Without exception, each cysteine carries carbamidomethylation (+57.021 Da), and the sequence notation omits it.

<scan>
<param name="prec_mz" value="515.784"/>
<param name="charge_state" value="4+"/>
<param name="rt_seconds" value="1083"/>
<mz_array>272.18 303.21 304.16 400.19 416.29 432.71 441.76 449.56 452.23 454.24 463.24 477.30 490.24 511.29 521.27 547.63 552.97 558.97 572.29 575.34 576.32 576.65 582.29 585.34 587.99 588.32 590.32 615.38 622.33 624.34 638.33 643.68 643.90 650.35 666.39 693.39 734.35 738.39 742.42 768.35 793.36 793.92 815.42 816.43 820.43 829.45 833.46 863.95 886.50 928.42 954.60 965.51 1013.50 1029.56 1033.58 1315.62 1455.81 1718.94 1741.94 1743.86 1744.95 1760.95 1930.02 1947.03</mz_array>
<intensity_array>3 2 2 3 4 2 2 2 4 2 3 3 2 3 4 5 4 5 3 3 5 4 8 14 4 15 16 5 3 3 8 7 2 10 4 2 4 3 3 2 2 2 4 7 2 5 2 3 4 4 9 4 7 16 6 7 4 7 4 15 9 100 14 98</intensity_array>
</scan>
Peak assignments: 1760.95 y15 | 1947.03 y16 | 585.34 y5 | 1930.02 y16-NH3 | 965.51 y16-NH3++ | 1455.81 y12-NH3 | 511.29 prec-H2O++++ | 738.39 b12++ | 272.18 a2 | 477.30 y8++ | 304.16 y2 | 432.71 b7-NH3++
Leading candidate: LWSNSHRPELVRPALER
How sure: very likely
Mods: none
Formula: C91H146N30O25
Bond coverage: 5 of 16
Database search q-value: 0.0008
Organism: Homo sapiens
Residues the ladder does not order: S3-E9, L10-R12, P13-L15, E16-R17

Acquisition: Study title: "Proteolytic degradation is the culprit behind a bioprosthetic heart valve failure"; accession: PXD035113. organism=Homo sapiens. The digestion used trypsin. What were the spectra measured on? maXis.